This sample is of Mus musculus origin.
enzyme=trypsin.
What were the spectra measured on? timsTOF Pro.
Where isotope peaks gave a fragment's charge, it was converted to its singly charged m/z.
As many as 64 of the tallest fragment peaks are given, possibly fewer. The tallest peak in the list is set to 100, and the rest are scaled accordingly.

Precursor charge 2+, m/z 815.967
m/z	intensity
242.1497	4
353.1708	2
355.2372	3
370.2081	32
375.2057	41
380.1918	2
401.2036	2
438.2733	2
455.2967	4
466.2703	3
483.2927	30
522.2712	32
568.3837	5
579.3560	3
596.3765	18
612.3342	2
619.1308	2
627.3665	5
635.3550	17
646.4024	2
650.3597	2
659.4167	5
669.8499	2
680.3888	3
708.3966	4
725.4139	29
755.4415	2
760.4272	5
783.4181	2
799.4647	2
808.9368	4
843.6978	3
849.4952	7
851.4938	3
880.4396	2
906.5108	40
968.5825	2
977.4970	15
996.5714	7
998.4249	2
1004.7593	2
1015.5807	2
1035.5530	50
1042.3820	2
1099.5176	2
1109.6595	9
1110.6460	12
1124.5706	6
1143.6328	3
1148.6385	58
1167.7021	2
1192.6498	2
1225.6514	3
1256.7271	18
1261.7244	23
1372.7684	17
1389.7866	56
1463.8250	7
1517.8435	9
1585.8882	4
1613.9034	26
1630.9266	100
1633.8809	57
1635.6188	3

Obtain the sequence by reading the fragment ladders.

The uncharged mass of the precursor at m/z 815.967 (2+) is 1629.919 Da.

From a start of water plus a proton (19.018), the y ions read from the C-terminal end:
y(n) 375.2057: +356.1879 = a gap, not read here
y(n) 522.2712: +147.0655 = F
y(n) 635.3550: +113.0838 = L/I
y(n) 849.4952: +214.1402 = a gap (could be L/I + T, in either order)
y(n) 906.5108: +57.0156 = G
y(n) 1035.5530: +129.0422 = E
y(n) 1148.6385: +113.0855 = L/I
y(n) 1261.7244: +113.0859 = L/I
y(n) 1389.7866: +128.0622 = Q
y(n) 1517.8435: +128.0569 = Q
From the last y ion to the intact peptide (MH+): 113.08 = L/I

Take a proton (1.007) as the start and read the b series from the N-terminus:
b2 242.1497: +241.1424 = a gap (could be L/I + Q, in either order)
b3 370.2081: +128.0584 = Q
b4 483.2927: +113.0846 = L/I
b5 596.3765: +113.0838 = L/I
b6 725.4139: +129.0374 = E
b(n) 996.5714: +271.1575 = a gap, not read here
b(n) 1109.6595: +113.0881 = L/I
b(n) 1256.7271: +147.0676 = F
End of the b ladder to MH+ - H2O: 356.19 = a gap, not read here

Result: LQQLLEG[gap 214.1402]LF[gap 356.1879], incomplete where a mass is shown. Each L may be isoleucine.

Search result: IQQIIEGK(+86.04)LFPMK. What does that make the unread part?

Gap 214.1402 -> K(+86.04) (214.132)
Gap 356.1879 -> PMK (356.188)
Its calculated mass is 1629.916 Da, and the precursor gives 1629.919.

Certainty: 90%
Peak identities: 375.2057 = y3; 522.2712 = y4; 635.3550 = y5; 849.4952 = y6; 906.5108 = y7; 1035.5530 = y8; 1148.6385 = y9; 1261.7244 = y10; 1389.7866 = y11; 1517.8435 = y12; 242.1497 = b2; 370.2081 = b3; 483.2927 = b4; 596.3765 = b5; 725.4139 = b6; 996.5714 = b8; 1109.6595 = b9; 1256.7271 = b10; 466.2703 = b4-NH3; 579.3560 = b5-NH3; 708.3966 = b6-NH3; 455.2967 = a4; 568.3837 = a5; 968.5825 = a8; 1630.9266 = parent; 401.2036 = int(EGK(+86.04))